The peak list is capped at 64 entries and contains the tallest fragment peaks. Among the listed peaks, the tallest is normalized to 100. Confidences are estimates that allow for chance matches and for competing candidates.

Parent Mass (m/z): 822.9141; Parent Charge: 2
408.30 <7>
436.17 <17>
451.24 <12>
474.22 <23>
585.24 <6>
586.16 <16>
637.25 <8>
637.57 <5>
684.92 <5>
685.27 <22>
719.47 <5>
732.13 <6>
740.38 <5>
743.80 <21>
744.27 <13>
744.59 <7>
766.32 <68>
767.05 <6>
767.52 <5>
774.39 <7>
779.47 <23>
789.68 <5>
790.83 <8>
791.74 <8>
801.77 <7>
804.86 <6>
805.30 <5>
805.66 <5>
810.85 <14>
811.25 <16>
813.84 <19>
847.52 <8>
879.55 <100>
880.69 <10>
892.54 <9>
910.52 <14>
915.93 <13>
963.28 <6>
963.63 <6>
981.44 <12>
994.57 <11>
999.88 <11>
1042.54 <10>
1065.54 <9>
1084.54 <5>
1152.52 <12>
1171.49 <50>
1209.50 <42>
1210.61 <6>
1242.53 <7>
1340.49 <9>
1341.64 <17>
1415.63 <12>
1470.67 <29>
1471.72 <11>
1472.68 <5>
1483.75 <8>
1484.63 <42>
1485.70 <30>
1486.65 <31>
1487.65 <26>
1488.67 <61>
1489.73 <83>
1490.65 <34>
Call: [+304.2071]-MGSADIYEAVER [99%]
Chemical formula: C64[13C]7H114N16[15N]2O24S | Theoretical neutral mass: 1643.8150 Da | Precursor error: -0.8 ppm | Matched intensity: 42% | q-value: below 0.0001 | Neutral mass: 1643.814 Da | Residues the ladder does not order: I6-Y7
Annotation:
408.30 <7> <a1>
436.17 <17> <b1>
451.24 <12> <n/a>
474.22 <23> <y4>
585.24 <6> <y5-H2O>
586.16 <16> <y5-NH3>
637.25 <8> <n/a>
637.57 <5> <n/a>
684.92 <5> <n/a>
685.27 <22> <n/a>
719.47 <5> <n/a>
732.13 <6> <n/a>
740.38 <5> <n/a>
743.80 <21> <n/a>
744.27 <13> <n/a>
744.59 <7> <n/a>
766.32 <68> <y6 or b5>
767.05 <6> <n/a>
767.52 <5> <n/a>
774.39 <7> <n/a>
779.47 <23> <n/a>
789.68 <5> <n/a>
790.83 <8> <n/a>
791.74 <8> <n/a>
801.77 <7> <n/a>
804.86 <6> <n/a>
805.30 <5> <n/a>
805.66 <5> <n/a>
810.85 <14> <n/a>
811.25 <16> <n/a>
813.84 <19> <precursor-H2O^2>
847.52 <8> <n/a>
879.55 <100> <y7>
880.69 <10> <y7 iso1>
892.54 <9> <n/a>
910.52 <14> <n/a>
915.93 <13> <n/a>
963.28 <6> <n/a>
963.63 <6> <n/a>
981.44 <12> <n/a>
994.57 <11> <y8>
999.88 <11> <n/a>
1042.54 <10> <b7>
1065.54 <9> <y9>
1084.54 <5> <n/a>
1152.52 <12> <y10>
1171.49 <50> <b8>
1209.50 <42> <y11>
1210.61 <6> <y11 iso1>
1242.53 <7> <b9>
1340.49 <9> <n/a>
1341.64 <17> <b10>
1415.63 <12> <n/a>
1470.67 <29> <b11>
1471.72 <11> <b11 iso1>
1472.68 <5> <n/a>
1483.75 <8> <n/a>
1484.63 <42> <n/a>
1485.70 <30> <n/a>
1486.65 <31> <n/a>
1487.65 <26> <n/a>
1488.67 <61> <n/a>
1489.73 <83> <n/a>
1490.65 <34> <n/a>

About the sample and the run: The sample analysed here came from Streptomyces formicae. Recorded for this sample: material: whole-cell biomass; medium: SFM agar; time: 5 days growth. Peptides were generated by digestion with trypsin. The peptide ions were fragmented by CID; the mass spectrometer was Orbitrap Eclipse. Fragments were measured at unit resolution, so match them within 0.5 m/z.